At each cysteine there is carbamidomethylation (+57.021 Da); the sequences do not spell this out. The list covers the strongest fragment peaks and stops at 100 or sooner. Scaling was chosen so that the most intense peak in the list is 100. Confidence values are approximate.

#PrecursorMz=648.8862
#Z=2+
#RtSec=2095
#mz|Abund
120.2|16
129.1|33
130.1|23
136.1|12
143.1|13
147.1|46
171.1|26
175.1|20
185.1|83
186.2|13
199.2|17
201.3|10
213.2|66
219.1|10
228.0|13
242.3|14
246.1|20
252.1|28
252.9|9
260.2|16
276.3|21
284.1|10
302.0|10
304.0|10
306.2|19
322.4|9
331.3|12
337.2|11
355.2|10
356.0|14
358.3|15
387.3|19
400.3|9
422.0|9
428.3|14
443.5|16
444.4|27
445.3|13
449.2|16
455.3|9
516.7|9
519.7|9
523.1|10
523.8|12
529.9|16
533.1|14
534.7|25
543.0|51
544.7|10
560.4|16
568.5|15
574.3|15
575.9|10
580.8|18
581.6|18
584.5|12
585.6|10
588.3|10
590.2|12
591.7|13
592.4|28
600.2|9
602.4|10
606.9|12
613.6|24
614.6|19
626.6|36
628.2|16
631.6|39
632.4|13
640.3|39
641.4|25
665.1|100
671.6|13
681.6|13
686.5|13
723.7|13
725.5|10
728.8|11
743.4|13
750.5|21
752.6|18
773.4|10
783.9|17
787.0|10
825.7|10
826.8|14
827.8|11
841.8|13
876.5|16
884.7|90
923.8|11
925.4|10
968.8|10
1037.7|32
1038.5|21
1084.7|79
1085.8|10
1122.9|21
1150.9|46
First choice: VISGIRPEANLK
Estimated confidence: 0.98
Mass error: +1.3 ppm; Share of listed intensity explained: 31%; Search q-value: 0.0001; Order not fixed by the main ion series: V1-I2, S3-R6, E8-N10
Peak identities: {"147.1": "y1+", "260.2": "y2+", "574.3": "y5+", "671.6": "y6+", "1084.7": "y10+", "543.0": "y10++", "213.2": "b2+", "626.6": "b6+", "723.7": "b7+", "1037.7": "b10+", "1150.9": "b11+", "129.1": "y1-H2O+", "242.3": "y2-H2O+", "428.3": "y4-NH3+", "185.1": "a2+", "640.3": "parent-H2O++", "1038.5": "b10+ isotope", "1085.8": "y10+ isotope"}

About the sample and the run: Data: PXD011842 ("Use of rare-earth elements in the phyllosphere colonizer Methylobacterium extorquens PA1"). The sample was obtained from Methylorubrum extorquens PA1. Experimental condition: strain: PA1; material: bacterial cells. The digestion used trypsin. Fragment spectra were generated by HCD and measured on Orbitrap Fusion. Expect fragment mass errors of up to 0.5 m/z.